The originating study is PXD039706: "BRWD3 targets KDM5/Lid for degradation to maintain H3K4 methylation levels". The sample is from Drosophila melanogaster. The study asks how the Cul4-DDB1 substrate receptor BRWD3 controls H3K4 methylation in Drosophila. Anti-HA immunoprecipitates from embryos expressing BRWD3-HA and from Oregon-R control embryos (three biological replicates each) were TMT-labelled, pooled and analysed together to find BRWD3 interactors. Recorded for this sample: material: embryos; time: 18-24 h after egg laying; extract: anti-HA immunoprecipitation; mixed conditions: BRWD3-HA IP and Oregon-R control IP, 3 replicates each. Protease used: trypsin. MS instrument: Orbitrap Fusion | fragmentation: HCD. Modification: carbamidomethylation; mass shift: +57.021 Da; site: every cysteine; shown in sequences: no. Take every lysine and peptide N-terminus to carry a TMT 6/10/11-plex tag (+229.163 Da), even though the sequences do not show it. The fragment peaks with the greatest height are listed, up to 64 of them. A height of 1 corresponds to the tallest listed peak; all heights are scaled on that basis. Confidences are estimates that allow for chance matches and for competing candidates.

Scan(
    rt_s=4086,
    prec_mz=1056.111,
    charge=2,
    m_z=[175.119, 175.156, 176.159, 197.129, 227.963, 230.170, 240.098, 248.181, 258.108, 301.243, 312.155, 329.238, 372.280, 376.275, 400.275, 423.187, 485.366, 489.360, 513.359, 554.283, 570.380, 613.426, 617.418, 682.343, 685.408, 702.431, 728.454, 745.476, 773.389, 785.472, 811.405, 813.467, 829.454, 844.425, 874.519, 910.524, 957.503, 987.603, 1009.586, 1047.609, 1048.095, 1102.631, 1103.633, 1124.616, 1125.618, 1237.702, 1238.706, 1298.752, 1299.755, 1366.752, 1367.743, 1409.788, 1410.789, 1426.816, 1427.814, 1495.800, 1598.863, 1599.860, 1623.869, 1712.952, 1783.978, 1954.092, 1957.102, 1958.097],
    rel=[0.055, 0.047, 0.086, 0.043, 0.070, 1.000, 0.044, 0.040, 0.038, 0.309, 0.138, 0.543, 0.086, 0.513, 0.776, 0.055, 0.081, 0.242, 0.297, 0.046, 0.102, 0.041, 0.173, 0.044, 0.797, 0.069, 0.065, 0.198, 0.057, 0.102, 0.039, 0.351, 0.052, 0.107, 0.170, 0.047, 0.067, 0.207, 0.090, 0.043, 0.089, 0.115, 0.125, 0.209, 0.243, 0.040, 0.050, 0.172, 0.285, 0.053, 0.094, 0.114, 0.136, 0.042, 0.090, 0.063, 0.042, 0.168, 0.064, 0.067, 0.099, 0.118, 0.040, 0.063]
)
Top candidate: VAIGDQPVDIEQQIK [very high, 99%]
Formula: C88[13C]8H161N21[15N]2O29
Explained intensity: 79%
Backbone bonds with an ion: 14 of 14
Neutral mass: 2110.207 Da
Residues the ladder does not order: none
Fragment annotation: tag ion = 230.170 | b5+ = 685.408 | b2+ = 400.275 | b1+ = 329.238 | y1+ = 376.275 | b6+ = 813.467 | a1+ = 301.243 | b3+ = 513.359 | b9+ iso1 = 1125.618 | y2+ = 489.360 | b9+ = 1124.616 | y6+ = 987.603 | y4+ = 745.476 | y3+ = 617.418 | y9+ = 1298.752 | y5+ = 874.519 | int. PVD = 312.155 | y10-NH3+ iso1 = 1410.789 | y7+ iso1 = 1103.633 | y7+ = 1102.631 | y10-NH3+ = 1409.788 | b4+ = 570.380 | a6+ = 785.472 | b8+ = 1009.586 | a2+ = 372.280 | a3+ = 485.366 | y4-NH3+ = 728.454 | b11+ = 1366.752 | b10+ iso1 = 1238.706 | b7+ = 910.524 | int. PVDIE = 554.283 | int. PVDIEQ = 682.343 | int. EQ-H2O = 240.098 | int. PV = 197.129 | y10+ = 1426.816 | y12+ = 1598.863 | b10+ = 1237.702 | int. EQ = 258.108